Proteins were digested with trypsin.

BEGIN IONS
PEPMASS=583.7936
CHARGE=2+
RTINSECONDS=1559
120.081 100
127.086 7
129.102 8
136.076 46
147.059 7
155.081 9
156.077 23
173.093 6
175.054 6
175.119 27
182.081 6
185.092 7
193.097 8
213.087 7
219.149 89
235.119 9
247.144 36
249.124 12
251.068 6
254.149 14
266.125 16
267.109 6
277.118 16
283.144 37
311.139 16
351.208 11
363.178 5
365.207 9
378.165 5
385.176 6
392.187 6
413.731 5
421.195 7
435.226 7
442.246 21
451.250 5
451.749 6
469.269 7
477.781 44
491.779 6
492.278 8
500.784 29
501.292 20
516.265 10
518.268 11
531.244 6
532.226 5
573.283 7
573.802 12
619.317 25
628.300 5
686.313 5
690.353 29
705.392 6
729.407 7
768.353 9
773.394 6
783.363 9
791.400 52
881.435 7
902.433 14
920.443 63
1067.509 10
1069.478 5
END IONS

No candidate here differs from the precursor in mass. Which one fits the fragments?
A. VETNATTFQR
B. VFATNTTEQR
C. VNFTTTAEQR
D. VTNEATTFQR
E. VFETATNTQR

VFETATNTQR, listed as E. Series b and y, matched ions: 2 for A, 4 for B, 2 for C, 2 for D and 8 for E.

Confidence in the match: confident
Peak labels:
| m/z | ion |
|---|---|
| 175.119 | y1 +R |
| 518.268 | y4 +NTQ |
| 619.317 | y5 +T |
| 690.353 | y6 +A |
| 791.400 | y7 +T |
| 920.443 | y8 +E |
| 1067.509 | y9 +F |
| 247.144 | b2 +VF |
| 773.394 | y7-H2O |
| 902.433 | y8-H2O |
| 219.149 | a2 |
| 155.081 | int. TA-H2O |
| 173.093 | int. TA |
| 249.124 | int. FE-CO |
| 277.118 | int. FE |
| 378.165 | int. FET |
| 120.081 | immonium F |